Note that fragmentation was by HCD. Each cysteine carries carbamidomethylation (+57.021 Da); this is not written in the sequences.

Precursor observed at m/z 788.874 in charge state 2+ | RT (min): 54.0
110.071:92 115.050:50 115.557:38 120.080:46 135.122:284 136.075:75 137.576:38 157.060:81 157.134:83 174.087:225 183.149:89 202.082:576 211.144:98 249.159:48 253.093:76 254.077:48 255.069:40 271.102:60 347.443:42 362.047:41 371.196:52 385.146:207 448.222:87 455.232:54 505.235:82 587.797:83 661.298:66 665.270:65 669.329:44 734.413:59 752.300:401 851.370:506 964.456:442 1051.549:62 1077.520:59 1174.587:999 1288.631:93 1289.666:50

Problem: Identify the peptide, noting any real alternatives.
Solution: NSSNPIIVSCGWDK
Assignment confidence: firm, 99%

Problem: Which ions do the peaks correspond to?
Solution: a2 at 174.087; internal-PI-CO at 183.149; b2 at 202.082; internal-PI at 211.144; b3-H2O at 271.102; b4-H2O at 385.146; y3 at 448.222; y4 at 505.235; y10 2+ at 587.797; y5 at 665.270; y6 at 752.300; y7 at 851.370; y8 at 964.456; y10 at 1174.587; y11 at 1288.631

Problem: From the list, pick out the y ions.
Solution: y3, y4, y5, y6, y7, y8, y10 and y11.